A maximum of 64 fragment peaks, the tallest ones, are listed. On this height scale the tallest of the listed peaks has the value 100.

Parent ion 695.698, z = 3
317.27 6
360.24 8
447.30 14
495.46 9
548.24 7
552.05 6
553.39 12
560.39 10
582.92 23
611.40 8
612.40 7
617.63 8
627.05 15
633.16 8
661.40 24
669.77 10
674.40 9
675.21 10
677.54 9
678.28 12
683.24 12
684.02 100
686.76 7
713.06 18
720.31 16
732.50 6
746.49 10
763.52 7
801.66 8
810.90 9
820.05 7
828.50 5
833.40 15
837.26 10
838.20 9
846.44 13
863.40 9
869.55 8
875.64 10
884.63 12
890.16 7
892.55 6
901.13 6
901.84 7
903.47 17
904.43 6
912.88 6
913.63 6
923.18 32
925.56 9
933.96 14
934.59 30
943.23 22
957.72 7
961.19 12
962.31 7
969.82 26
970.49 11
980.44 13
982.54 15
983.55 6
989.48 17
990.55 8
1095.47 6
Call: VTFDSGILFTTGNATLSAAAK
Estimated probability: 0.99
Elemental formula: C93H149N23O31
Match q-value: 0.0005
Stretches of unproven order: V1-T2, D4-I7
Marked peaks:
934.59,b19^2
969.82,b20^2
661.40,y7
582.92,b11-H2O^2
943.23,y19^2
713.06,b14^2
903.47,y10
720.31,b7
627.05,y13^2
833.40,b8
447.30,y5
980.44,b9
846.44,y9
553.39,y12^2
683.24,y14^2
961.19,b20-H2O^2
560.39,y6
810.90,b16-H2O^2
677.54,b13^2
925.56,b19-H2O^2
863.40,b17^2
611.40,b12-H2O^2
360.24,y4
869.55,y18^2
820.05,b16^2
763.52,b15^2
904.43,y10 iso1
732.50,y8
828.50,y9-H2O

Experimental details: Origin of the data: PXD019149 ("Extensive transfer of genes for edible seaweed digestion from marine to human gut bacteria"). Sample organism: Bacteroides thetaiotaomicron. Conditions of this sample: strain: 3731. The proteins were cleaved with trypsin. Instrument: LTQ Orbitrap Classic; fragmentation: CID. Fragments were measured at unit resolution, so match them within 0.5 m/z.